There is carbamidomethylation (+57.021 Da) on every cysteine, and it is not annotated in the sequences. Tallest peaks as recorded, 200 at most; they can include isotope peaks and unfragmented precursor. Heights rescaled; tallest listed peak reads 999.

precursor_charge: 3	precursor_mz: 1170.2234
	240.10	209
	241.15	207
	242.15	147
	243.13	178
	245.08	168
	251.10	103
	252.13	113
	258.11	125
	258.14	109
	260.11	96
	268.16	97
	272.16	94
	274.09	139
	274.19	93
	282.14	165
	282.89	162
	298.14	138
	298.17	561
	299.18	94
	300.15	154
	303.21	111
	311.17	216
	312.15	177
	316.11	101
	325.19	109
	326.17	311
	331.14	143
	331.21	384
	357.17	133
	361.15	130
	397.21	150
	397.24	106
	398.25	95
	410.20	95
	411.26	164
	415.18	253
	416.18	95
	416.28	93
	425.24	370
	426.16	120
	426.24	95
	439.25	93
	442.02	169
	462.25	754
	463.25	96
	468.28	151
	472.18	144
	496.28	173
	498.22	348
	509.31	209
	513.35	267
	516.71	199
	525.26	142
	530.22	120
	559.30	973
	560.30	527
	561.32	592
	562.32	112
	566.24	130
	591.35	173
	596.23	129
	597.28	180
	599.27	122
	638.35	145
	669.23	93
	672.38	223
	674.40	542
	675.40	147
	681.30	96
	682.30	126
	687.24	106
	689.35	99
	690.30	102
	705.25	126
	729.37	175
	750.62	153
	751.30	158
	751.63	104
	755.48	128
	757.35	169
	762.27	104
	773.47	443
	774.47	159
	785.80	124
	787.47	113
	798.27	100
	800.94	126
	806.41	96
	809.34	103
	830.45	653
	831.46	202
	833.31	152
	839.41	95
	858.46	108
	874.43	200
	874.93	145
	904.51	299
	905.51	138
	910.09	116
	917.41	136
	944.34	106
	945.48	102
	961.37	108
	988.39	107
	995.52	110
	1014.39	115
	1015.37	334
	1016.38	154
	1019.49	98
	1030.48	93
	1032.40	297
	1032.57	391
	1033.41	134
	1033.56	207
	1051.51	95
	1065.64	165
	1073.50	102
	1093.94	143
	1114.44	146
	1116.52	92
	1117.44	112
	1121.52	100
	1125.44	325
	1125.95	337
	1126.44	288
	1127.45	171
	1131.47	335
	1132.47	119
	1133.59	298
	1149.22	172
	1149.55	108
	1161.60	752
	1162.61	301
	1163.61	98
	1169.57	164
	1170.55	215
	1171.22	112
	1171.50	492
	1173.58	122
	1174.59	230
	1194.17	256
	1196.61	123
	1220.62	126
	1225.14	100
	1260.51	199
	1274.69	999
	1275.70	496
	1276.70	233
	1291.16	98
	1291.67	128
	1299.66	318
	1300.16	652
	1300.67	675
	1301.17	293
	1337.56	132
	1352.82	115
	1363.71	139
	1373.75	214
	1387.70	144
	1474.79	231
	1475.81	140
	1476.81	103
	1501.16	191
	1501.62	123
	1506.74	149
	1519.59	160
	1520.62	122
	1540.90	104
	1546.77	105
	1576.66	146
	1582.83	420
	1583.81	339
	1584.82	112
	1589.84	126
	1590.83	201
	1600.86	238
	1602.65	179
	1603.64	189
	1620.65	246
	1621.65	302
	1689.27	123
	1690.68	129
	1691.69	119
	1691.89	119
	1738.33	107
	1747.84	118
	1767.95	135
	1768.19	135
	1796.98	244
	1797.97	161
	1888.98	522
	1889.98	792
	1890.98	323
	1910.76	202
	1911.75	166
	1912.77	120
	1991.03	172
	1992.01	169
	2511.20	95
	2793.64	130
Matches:
  QAGADCTEQAVECVTPTTDTVLEQMVLVMGVR 99%
Mods: only the fixed ones
Calculated mass: 3507.6354 Da
Share of listed intensity explained: 37%
Bonds covered: 20 of 31
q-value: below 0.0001
Source protein: Clustered mitochondria protein homolog (si:ch211-166a6.5, A0A671VX12)
Organism: Sparus aurata
Precursor neutral mass: 3507.648 Da
Residues whose order the peaks leave open: Q1-E8, C13-V14, P16-T18, V31-R32
Marked peaks: 240.10 (b3-NH3), 274.19 (y2), 282.14 (internal AVE-H2O), 298.17 (internal VTP), 299.18 (internal VTP 13C), 300.15 (internal AVE), 331.21 (y3), 361.15 (internal CVT), 415.18 (internal PTTD), 416.18 (internal PTTD 13C), 426.16 (b5-NH3), 462.25 (y4), 463.25 (y4 13C), 561.32 (y5), 562.32 (y5 13C), 674.40 (y6), 675.40 (y6 13C), 687.24 (b7-NH3), 773.47 (y7), 774.47 (y7 13C), 833.31 (b8), 904.51 (y8), 905.51 (y8 13C), 944.34 (b9-NH3), 961.37 (b9), 995.52 (y18 2+), 1014.39 (b10-H2O), 1015.37 (b10-NH3), 1016.38 (b10-NH3 13C), 1032.40 (b10), 1032.57 (y9), 1033.41 (b10 13C), 1033.56 (y9 13C), 1114.44 (b11-NH3), 1131.47 (b11), 1132.47 (b11 13C), 1161.60 (y10), 1162.61 (y10 13C), 1163.61 (y10 13C2), 1260.51 (b12), 1274.69 (y11), 1275.70 (y11 13C), 1276.70 (y11 13C2), 1373.75 (y12), 1474.79 (y13), 1475.81 (y13 13C), 1476.81 (y13 13C2), 1519.59 (b14), 1589.84 (y14), 1590.83 (y14 13C), 1602.65 (b15-H2O), 1620.65 (b15), 1621.65 (b15 13C), 1888.98 (y17), 1889.98 (y17 13C), 1890.98 (y17 13C2)

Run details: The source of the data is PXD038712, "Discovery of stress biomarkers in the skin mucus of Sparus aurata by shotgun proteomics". Organism(s): Sparus aurata. Enzyme: trypsin. Note that the instrument was Q Exactive.